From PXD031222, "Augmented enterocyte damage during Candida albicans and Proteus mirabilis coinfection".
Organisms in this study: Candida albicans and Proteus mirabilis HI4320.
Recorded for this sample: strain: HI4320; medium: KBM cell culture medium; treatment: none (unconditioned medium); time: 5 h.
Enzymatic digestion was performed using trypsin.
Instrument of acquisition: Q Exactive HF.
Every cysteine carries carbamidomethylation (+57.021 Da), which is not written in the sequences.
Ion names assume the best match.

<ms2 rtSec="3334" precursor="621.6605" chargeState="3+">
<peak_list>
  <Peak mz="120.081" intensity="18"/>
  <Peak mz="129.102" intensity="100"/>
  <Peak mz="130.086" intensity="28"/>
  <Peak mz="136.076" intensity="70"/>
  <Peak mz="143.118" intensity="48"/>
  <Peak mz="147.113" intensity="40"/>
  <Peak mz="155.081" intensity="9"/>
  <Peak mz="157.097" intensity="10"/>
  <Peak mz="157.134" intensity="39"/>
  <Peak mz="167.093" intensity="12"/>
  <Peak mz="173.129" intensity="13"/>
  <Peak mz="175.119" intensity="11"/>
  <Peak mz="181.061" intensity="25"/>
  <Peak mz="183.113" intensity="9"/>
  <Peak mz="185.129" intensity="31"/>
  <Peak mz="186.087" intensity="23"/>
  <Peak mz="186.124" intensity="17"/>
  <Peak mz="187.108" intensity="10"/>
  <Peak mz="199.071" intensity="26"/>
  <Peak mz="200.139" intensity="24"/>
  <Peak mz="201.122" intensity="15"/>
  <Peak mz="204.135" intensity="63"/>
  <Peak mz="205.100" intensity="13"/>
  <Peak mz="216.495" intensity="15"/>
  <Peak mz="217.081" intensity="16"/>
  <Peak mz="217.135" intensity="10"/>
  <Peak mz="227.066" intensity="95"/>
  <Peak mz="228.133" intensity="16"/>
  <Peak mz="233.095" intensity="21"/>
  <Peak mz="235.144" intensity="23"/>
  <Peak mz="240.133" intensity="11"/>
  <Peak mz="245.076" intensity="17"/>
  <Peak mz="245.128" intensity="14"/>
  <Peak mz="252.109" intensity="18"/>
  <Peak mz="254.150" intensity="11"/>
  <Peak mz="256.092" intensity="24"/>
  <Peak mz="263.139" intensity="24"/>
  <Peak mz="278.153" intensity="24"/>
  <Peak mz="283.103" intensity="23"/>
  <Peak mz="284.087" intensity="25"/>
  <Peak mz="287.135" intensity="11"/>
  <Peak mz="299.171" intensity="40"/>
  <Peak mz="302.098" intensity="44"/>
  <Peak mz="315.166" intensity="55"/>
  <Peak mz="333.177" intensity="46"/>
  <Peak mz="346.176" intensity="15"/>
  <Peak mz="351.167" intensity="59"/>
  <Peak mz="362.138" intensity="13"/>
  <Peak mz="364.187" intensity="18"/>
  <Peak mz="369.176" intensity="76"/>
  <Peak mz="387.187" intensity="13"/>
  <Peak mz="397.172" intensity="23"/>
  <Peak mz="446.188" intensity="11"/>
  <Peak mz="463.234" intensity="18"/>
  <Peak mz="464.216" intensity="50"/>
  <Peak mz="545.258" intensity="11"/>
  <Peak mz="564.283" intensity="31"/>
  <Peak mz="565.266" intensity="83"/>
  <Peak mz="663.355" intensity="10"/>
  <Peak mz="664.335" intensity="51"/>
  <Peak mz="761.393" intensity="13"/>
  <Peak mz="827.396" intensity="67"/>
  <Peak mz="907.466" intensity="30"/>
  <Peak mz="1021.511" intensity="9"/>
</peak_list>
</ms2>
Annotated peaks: 120.081 F immonium | 129.102 y_1-H2O+ | 130.086 y_1-NH3+ | 147.113 y_1+ | 157.134 a_2+ | 185.129 b_2+ | 278.153 y_2+ | 299.171 b_3+ | 463.234 y_4+ | 564.283 y_5+ | 663.355 y_6+ | 907.466 y_8+ | 1021.511 y_9+
Leading candidate: IANIVGHHNPFVTGQMK
How sure: 99%
Chemical formula: C83H131N25O22S | Precursor mass error: -1.3 ppm | Matched intensity: 23% | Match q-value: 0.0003 | Source protein: Endonuclease I (endA, B4EX76) | Species: Proteus mirabilis | Measured neutral mass: 1861.960 Da
Looks chimeric with: EDGIYVTMEGK [z=2] - 204.135 y_2+ | 245.076 b_2+ | 302.098 b_3+ | 333.177 y_3+ | 464.216 y_4+ | 565.266 y_5+ | 664.335 y_6+ | 827.396 y_7+